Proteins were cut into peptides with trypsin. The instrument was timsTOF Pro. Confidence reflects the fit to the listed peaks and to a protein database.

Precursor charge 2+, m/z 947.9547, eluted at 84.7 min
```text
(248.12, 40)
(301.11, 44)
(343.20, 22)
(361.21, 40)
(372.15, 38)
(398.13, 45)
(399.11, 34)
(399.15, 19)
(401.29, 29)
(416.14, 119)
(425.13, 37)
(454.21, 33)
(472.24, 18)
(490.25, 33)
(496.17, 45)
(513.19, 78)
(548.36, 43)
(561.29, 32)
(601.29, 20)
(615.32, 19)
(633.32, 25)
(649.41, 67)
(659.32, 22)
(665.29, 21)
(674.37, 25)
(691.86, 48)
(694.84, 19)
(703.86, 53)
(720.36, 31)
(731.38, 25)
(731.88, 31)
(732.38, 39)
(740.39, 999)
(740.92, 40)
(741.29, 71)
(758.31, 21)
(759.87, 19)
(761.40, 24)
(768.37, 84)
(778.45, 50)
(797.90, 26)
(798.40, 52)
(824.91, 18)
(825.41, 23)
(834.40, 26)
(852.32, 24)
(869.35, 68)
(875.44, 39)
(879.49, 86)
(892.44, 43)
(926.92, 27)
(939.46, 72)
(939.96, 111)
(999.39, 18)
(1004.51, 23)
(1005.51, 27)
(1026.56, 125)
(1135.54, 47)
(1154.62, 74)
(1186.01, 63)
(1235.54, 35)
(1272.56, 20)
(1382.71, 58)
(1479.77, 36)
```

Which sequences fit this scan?
ADNDPPMQFTETFLLR, probability 99%

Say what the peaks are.
m/z 301.11: b3
m/z 398.13: b4-H2O
m/z 399.11: b4-NH3
m/z 401.29: y3
m/z 416.14: b4
m/z 454.21: internal-PPMQ
m/z 496.17: b5-NH3
m/z 513.19: b5
m/z 548.36: y4
m/z 649.41: y5
m/z 691.86: y11++
m/z 731.38: y12-H2O++
m/z 731.88: y12-NH3++
m/z 732.38: y12-NH3++ 13C
m/z 740.39: y12++
m/z 741.29: b7
m/z 778.45: y6
m/z 797.90: y13++
m/z 852.32: b8-NH3
m/z 869.35: b8
m/z 879.49: y7
m/z 999.39: b9-NH3
m/z 1026.56: y8
m/z 1154.62: y9
m/z 1382.71: y11
m/z 1479.77: y12

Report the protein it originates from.
Nuclear transport factor 2 (EDS130_LOCUS7125, A0A814HL57, Adineta ricciae), residues 91 to 106 (shared; other genes: 9).